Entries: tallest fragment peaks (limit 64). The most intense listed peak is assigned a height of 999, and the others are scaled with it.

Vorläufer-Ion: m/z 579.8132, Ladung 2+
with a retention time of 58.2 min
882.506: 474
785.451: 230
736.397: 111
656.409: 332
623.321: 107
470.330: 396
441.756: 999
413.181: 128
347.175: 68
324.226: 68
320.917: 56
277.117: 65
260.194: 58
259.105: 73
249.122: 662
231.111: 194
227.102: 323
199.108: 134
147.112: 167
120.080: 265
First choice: EFPEWPLLK, 99%
Chemical formula: C58H83N11O14
Calculated monoisotopic mass: 1157.6121 Da
Intensity explained: 91%
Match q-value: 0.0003
Protein's organism: Caenorhabditis elegans
Order not shown by the fragments: E1-F2, P6-L7
Interpreted peaks: 120.080 imm(F) | 147.112 y1+ | 199.108 PE-CO internal | 227.102 PE internal | 249.122 a2+ | 259.105 b2-H2O+ | 260.194 y2+ | 277.117 b2+ | 324.226 PLL internal | 413.181 PEW internal | 441.756 y7++ | 470.330 y4+ | 656.409 y5+ | 736.397 PEWPLL internal | 785.451 y6+ | 882.506 y7+

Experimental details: The sample was taken from Caenorhabditis elegans. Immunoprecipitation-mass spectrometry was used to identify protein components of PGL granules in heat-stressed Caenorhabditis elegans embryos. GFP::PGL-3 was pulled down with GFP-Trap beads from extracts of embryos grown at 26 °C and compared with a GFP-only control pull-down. Recorded for this sample: material: embryos; treatment: heat stress (26 °C); extract: GFP-Trap immunoprecipitation. Proteins were digested with trypsin. Instrument: Orbitrap Exploris 480, HCD.